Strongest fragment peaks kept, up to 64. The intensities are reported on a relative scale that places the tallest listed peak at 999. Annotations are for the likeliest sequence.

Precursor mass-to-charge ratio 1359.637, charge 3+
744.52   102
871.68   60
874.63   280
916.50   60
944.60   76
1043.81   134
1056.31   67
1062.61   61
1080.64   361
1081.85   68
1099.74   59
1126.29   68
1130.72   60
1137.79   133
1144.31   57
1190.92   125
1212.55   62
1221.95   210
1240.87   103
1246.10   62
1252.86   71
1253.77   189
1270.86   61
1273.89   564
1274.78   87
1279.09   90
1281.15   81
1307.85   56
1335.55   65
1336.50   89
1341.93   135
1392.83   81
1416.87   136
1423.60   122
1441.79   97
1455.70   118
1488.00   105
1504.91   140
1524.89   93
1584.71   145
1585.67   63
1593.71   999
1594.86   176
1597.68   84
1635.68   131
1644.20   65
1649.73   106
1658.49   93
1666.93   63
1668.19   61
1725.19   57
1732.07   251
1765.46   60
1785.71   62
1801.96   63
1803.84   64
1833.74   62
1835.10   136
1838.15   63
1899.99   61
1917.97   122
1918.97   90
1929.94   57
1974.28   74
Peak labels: 744.52 y6+, 1099.74 y9+, 1253.77 y11+, 1455.70 y13+, 1835.10 y16+, 1080.64 y19++, 1137.79 y20++, 1221.95 y22++, 1279.09 y23++, 1416.87 y25++, 1593.71 y28++, 1273.89 y33+++, 1392.83 b11+, 1635.68 b13+, 1803.84 b15+, 1917.97 b16+, 1190.92 b20++, 1899.99 b16-H2O+, 1246.10 b21-H2O++, 1918.97 b16+ M+1
Possible identities:
#1 EEHGYFEPQQFENPANPEVHELTTGPELLQQFEGK[Label:13C(6)15N(2)] (high)
Elemental formula: C176[13C]6H262N44[15N]2O61
Calculated mass: 4075.8956 Da
Cleavages seen: 14 of 34
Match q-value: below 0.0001
Protein match: Cysteine synthase (cysK, P63870)

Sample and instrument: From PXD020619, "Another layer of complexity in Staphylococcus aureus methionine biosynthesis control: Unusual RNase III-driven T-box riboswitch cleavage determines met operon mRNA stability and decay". In terms of species, the sample is from Staphylococcus aureus subsp. aureus str. Newman. The proteins were cleaved with trypsin. MS/MS fragmentation: CID. Fragment tolerance: 0.5 m/z.